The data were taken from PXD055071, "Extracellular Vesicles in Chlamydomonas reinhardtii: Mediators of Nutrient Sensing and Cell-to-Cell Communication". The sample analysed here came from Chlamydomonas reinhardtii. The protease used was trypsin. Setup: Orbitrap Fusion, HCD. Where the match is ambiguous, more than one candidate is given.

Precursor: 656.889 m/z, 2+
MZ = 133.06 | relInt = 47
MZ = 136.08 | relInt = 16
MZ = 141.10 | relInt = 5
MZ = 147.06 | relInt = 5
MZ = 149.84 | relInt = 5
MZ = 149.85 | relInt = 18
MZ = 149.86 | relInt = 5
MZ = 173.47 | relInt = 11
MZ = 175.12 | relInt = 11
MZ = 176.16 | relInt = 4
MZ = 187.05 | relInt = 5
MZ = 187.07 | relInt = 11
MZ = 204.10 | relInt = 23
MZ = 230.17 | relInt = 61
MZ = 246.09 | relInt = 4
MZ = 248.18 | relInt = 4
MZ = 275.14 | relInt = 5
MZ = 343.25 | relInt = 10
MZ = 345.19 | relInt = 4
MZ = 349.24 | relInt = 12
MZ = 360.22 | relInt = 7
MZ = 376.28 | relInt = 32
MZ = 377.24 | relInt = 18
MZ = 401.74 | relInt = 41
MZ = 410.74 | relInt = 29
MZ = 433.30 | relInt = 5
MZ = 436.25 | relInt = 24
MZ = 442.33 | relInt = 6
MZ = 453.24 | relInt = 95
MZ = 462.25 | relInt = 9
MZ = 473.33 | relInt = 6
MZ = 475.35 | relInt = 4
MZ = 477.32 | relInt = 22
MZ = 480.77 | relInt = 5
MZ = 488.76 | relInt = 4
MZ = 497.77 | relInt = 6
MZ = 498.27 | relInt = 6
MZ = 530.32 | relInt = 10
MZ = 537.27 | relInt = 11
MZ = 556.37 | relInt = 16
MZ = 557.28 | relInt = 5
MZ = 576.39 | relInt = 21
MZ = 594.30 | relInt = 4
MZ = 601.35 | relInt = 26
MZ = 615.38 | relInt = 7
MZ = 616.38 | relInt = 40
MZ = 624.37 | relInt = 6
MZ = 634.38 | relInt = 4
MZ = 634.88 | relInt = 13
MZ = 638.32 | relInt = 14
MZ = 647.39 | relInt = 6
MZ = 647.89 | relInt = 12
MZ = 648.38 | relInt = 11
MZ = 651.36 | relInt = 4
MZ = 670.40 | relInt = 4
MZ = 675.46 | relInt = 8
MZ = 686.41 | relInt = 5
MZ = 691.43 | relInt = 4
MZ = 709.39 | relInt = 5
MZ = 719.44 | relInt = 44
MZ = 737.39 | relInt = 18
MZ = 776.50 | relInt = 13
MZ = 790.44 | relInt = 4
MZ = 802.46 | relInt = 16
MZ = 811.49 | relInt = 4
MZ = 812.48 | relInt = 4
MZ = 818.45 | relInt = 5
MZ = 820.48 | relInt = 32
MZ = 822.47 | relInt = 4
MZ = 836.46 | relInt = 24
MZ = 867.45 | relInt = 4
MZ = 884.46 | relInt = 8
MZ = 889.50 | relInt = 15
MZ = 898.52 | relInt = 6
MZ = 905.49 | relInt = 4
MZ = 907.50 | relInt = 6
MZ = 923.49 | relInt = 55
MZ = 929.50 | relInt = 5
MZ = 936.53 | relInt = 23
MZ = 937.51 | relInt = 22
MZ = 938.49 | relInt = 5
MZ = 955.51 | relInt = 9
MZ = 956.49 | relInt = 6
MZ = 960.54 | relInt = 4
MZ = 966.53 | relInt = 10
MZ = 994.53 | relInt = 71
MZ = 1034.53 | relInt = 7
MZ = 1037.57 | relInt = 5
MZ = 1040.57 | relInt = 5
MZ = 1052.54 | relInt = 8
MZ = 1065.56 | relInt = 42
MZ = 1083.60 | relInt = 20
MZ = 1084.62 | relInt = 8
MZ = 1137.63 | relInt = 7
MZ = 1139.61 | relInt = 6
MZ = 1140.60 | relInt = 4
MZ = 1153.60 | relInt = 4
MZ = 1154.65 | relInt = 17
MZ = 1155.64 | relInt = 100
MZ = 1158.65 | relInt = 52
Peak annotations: 230.17 [whole tag] | 349.24 [a(1)] | 376.28 [y(1)] | 377.24 [b(1)] | 477.32 [y(2)] | 537.27 [b(2)] | 576.39 [y(3)] | 638.32 [b(3)] | 647.89 [prec-H2O^2] | 648.38 [prec-NH3^2] | 675.46 [y(4)] | 709.39 [a(4)] | 737.39 [b(4)] | 776.50 [y(5)] | 818.45 [b(5)-H2O] | 836.46 [b(5)] | 936.53 [y(6)] | 937.51 [b(6)]
Leading candidate: [+229.1629]-FC[+57.0215]TVVTK[+229.1629], probability 99%
Elemental formula: C54[13C]8H103N11[15N]2O15S | Calculated monoisotopic mass: 1311.7626 Da | Share of listed intensity explained: 22% | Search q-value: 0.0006 | Order not shown by the fragments: none